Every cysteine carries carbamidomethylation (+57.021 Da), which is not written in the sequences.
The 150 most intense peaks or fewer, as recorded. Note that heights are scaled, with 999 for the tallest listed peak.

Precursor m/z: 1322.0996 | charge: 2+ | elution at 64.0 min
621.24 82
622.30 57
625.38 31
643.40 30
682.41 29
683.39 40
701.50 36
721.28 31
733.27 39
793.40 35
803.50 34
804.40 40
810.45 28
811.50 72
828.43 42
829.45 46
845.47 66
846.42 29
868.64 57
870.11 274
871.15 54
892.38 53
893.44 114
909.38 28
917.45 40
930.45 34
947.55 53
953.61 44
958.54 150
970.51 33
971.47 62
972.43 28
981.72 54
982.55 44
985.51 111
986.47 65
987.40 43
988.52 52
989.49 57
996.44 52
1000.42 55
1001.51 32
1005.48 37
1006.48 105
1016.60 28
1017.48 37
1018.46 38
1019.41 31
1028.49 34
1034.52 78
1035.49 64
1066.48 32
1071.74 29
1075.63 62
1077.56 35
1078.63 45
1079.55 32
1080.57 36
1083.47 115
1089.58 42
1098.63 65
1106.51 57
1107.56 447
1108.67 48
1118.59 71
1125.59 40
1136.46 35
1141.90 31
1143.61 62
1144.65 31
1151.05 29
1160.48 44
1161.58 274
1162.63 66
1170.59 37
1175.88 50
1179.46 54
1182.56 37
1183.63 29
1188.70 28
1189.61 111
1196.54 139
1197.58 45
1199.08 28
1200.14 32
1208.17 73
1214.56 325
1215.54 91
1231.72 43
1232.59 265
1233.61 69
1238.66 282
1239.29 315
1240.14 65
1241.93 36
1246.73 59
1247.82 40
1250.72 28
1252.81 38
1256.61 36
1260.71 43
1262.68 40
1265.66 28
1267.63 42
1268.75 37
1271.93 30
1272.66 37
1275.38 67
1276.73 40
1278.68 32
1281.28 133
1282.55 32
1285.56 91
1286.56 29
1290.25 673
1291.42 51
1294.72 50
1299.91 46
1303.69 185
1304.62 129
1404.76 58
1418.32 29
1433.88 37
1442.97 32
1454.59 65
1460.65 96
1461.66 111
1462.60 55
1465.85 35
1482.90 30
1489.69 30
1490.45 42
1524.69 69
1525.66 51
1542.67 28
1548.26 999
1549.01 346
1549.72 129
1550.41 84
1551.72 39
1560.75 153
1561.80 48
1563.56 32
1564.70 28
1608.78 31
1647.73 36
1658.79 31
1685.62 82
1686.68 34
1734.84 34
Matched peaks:
  909.38 y9
  996.44 y10 +S
  1083.47 y11 +S
  1182.56 y12 +V
  1239.29 y13 +G
  1454.59 y16 +GAS
  1685.62 y18 +CA
  643.40 b6
  845.47 b8 +AM
  958.54 b9 +I
  1118.59 b10 +C
  1189.61 b11 +A
  1404.76 b14 +GAS
  1461.66 b15 +G
  1560.75 b16 +V
  1647.73 b17 +S
  1734.84 b18 +S
  1107.56 b22++
  625.38 b6-H2O
  828.43 b8-NH3
  1161.58 a11
  846.42 b8 isotope
  1183.63 y12 isotope
  1240.14 y13 isotope
  1462.60 b15 isotope
  1561.80 b16 isotope
  1686.68 y18 isotope
Candidate: GTKIKDAMICAGASGVSSCM(ox)GDSGGPL (very high, 99%)
Modified residues: oxidation on M20
Elemental formula: C105H179N31O40S4
Precursor error: +1.4 ppm
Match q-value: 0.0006
Neutral mass: 2642.185 Da

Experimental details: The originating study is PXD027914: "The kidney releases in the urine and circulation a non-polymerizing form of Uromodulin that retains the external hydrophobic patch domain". Source species: Homo sapiens. Experimental condition: method: Orbitrap Fusion Lumos, chymotrypsin digest, CID. The enzyme used for digestion was chymotrypsin. The technique used to fragment the peptides was CID. The fragment scans are low resolution (about ±0.5 m/z).